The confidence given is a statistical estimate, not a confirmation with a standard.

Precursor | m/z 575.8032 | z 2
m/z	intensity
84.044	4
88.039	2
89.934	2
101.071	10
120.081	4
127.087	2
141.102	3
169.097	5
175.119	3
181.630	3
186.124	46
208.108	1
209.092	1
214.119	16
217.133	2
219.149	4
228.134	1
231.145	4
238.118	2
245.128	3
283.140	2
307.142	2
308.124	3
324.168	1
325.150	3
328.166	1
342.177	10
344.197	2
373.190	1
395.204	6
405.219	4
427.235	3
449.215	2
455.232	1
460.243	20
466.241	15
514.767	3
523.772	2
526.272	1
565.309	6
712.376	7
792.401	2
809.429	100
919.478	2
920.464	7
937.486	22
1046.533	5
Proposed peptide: NVQPFVAGYR
Certainty: very strong
PTMs: none
Formula: C53H79N15O14
Theoretical neutral mass: 1149.5931 Da
Matched intensity: 79%
Backbone bonds with an ion: 7 of 9
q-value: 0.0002
Measured neutral mass: 1149.592 Da
Interpreted peaks: 84.044 is imm. Q-NH3 | 101.071 is imm. Q | 120.081 is imm. F | 175.119 is y1 | 186.124 is a2 | 214.119 is b2 | 217.133 is PF-CO internal | 228.134 is VQ internal | 245.128 is PF internal | 324.168 is b3-H2O | 325.150 is b3-NH3 | 342.177 is b3 | 344.197 is PFV internal | 373.190 is QPF internal | 395.204 is y3 | 405.219 is y7++ | 449.215 is y4-NH3 | 466.241 is y4 | 565.309 is y5 | 712.376 is y6 | 792.401 is y7-NH3 | 809.429 is y7 | 920.464 is y8-NH3 | 937.486 is y8

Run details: Sample source (organism): Arabidopsis thaliana. The sample: genotype: DCS3 overexpression (HA tag); treatment: immunoprecipitation bait DCS3 (HA tag). The enzyme used for digestion was trypsin. Which instrument and fragmentation? Orbitrap Fusion and HCD.